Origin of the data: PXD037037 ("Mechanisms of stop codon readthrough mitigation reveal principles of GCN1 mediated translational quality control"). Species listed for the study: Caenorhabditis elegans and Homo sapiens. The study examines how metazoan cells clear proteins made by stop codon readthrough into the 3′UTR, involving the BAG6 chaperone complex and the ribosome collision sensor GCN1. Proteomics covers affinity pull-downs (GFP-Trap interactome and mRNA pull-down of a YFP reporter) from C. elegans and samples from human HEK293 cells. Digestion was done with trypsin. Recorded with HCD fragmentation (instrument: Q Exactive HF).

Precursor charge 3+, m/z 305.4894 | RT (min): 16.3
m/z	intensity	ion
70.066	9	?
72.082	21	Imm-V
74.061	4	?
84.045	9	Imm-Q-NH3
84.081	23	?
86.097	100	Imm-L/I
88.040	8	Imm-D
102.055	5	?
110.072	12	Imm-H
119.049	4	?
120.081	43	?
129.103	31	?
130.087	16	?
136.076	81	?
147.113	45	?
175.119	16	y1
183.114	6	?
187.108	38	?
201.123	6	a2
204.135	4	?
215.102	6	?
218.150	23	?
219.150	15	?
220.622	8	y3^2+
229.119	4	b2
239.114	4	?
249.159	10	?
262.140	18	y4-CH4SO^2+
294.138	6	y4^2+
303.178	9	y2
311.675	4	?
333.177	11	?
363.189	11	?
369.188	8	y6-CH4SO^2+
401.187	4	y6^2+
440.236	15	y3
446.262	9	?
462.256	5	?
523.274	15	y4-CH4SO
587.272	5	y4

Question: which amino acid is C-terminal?
R (arginine).

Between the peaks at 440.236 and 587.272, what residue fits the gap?
For a gap of 147.036, the match is methionine (M) with oxidation, with residue mass 147.035.

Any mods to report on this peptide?
Yes, oxidation on M4.

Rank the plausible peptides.
LDVM[Oxidation]HQR
ID confidence: 0.99

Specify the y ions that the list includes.
y1, y2, y3, y4 and y6.

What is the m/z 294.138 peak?
Ion y4^2+ is the peak at m/z 294.138: the last 4 residues (MHQR), charge 2+.

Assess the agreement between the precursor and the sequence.
The mass error is +2.6 ppm, as the calculated m/z is 305.4886.